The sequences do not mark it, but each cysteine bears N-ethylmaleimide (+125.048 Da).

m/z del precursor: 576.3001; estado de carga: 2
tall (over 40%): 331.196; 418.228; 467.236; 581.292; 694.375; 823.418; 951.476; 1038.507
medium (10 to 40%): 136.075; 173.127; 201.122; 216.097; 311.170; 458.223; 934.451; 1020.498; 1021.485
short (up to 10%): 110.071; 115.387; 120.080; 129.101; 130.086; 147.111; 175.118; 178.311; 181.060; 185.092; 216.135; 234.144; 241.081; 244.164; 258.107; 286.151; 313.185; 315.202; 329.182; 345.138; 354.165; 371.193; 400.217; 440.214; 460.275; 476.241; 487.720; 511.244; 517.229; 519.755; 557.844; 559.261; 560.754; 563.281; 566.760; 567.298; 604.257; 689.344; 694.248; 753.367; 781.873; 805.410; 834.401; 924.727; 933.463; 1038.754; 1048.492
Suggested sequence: ISQELYSPSK (0.99)
Modifications: none; Elemental formula: C51H82N12O18; Monoisotopic mass: 1150.5870 Da; Matched intensity: 87%; Bond coverage: 9 of 9; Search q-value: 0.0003; Residues the ladder does not order: none
Peak identities: 129.101 is y1-18 | 130.086 is y1-17 | 136.075 is Y immonium | 147.111 is y1 | 173.127 is a2 | 185.092 is internal SP | 201.122 is b2 | 216.097 is internal SQ | 216.135 is y2-18 | 234.144 is y2 | 258.107 is internal QE | 311.170 is b3-18 | 313.185 is y3-18 | 329.182 is b3 | 331.196 is y3 | 345.138 is internal SQE | 371.193 is internal QEL | 400.217 is y4-18 | 418.228 is y4 | 440.214 is b4-18 | 458.223 is b4 | 467.236 is y8-18(2+) | 476.241 is y8(2+) | 511.244 is y9-17(2+) | 519.755 is y9(2+) | 563.281 is y5-18 | 567.298 is prec-18(2+) | 581.292 is y5 | 694.375 is y6 | 805.410 is y7-18 | 823.418 is y7 | 933.463 is y8-18 | 934.451 is y8-17 | 951.476 is y8 | 1020.498 is y9-18 | 1021.485 is y9-17 | 1038.507 is y9

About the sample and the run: Organisms in this study: Yarrowia lipolytica and Rhodotorula toruloides. The sample: strain: IFO0880; material: cells; method: label-free data-dependent acquisition, Orbitrap Fusion Lumos. enzyme=trypsin. Peptides were fragmented with HCD.